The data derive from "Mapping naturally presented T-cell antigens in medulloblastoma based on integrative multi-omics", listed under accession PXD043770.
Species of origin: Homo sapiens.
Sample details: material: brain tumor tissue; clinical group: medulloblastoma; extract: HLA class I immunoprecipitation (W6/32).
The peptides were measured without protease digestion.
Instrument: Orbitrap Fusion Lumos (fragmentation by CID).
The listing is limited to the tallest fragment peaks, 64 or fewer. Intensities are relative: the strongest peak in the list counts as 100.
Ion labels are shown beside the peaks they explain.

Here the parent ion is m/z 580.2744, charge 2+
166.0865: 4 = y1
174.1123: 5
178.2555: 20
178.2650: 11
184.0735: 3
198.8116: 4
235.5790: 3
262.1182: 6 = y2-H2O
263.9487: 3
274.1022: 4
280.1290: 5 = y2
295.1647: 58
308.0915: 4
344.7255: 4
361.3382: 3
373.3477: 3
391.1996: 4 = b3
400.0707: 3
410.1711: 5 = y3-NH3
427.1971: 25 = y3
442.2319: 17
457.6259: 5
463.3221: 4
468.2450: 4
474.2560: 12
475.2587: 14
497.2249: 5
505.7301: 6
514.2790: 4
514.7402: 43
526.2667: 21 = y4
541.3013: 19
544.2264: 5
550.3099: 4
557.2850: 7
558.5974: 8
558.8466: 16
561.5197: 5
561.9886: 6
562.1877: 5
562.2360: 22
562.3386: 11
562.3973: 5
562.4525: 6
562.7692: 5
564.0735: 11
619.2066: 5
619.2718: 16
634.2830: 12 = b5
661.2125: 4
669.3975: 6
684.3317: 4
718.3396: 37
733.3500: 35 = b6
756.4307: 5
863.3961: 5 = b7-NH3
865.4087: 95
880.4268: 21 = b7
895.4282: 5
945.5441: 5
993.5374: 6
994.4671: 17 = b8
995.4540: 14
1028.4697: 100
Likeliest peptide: QYVNEVFNF
Estimated probability: 99%
Modifications: none; Elemental formula: C55H74N12O16; Mass error: -0.3 ppm; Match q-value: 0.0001; Protein match: Protein Aster-B (GRAMD1B, Q3KR37); Position in protein: 375-383; Species: Homo sapiens; Residues whose order the peaks leave open: Q1-V3, N4-E5